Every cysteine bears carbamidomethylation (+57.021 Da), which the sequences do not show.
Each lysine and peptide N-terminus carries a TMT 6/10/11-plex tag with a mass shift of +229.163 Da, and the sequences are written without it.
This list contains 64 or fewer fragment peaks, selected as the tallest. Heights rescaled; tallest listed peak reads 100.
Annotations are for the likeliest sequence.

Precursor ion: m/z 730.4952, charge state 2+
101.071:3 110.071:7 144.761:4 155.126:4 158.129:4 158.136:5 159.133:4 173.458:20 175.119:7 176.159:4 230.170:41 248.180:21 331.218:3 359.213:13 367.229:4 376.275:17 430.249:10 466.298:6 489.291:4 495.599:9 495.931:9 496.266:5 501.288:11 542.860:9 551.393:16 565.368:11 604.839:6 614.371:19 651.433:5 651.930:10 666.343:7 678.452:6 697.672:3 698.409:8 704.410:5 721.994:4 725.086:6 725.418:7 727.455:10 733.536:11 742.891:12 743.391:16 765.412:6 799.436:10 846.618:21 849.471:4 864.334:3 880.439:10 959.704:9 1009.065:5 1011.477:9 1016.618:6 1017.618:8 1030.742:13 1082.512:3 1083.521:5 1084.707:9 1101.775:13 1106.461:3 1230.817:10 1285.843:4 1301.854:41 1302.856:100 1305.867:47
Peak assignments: 376.275 [y1], 733.536 [y2], 846.618 [y3], 959.704 [y4], 1030.742 [y5], 1101.775 [y6], 551.393 [y6++], 359.213 [b1], 430.249 [b2], 501.288 [b3], 614.371 [b4], 727.455 [b5], 1084.707 [b6], 542.860 [b6++], 331.218 [a1], 230.170 [cleaved tag]
Peptide: EAAILKK (leaning) or EAALLKK (doubtful)
The I/L forms fit the peaks equally well.
Precursor neutral mass: 1458.976 Da

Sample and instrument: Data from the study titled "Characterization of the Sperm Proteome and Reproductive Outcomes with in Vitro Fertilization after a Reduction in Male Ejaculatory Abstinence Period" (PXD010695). Sample organism: Homo sapiens. Proteins were cut into peptides with trypsin. Spectra were acquired by HCD fragmentation; the instrument was Orbitrap Fusion.